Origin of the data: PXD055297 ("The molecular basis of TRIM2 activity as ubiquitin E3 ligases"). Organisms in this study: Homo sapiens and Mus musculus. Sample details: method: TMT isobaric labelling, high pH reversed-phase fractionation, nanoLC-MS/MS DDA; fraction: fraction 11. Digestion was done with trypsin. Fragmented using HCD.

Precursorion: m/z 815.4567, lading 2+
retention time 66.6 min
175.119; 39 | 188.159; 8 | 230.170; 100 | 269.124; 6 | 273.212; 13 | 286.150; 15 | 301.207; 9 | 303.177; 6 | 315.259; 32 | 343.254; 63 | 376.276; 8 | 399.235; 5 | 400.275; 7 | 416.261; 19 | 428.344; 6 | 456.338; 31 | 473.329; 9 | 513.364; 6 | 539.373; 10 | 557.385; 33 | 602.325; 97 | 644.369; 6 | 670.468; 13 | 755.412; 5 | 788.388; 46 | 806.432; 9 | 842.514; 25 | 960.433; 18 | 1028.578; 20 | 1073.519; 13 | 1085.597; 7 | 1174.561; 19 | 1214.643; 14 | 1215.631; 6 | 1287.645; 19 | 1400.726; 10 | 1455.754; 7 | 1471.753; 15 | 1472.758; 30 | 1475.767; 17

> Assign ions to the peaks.
175.119 = y(1), 303.177 = y(2), 416.261 = y(3), 602.325 = y(5), 788.388 = y(7), 960.433 = y(9), 1073.519 = y(10), 1174.561 = y(11), 1287.645 = y(12), 343.254 = b(1), 456.338 = b(2), 557.385 = b(3), 670.468 = b(4), 842.514 = b(6), 1028.578 = b(8), 1085.597 = b(9), 1214.643 = b(10), 286.150 = y(2)-NH3, 399.235 = y(3)-NH3, 539.373 = b(3)-H2O, 315.259 = a(1), 428.344 = a(2), 230.170 = tag ion

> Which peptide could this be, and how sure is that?
  [+229.1629]-LLTIGDAN[+0.9840]GEIQR (very high)

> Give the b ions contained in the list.
b1, b2, b3, b4, b6, b8, b9 and b10.

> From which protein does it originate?
Histone-arginine methyltransferase CARM1 (CARM1, Q86X55, Homo sapiens), residues 37 to 49; the same sequence is also encoded elsewhere (other genes: 1).

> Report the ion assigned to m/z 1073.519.
It is y(10) at m/z 1073.519: the last 10 residues (IGDANGEIQR), charge 1+.

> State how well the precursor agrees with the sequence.
Theory gives m/z 815.4541; the error is then +3.2 ppm.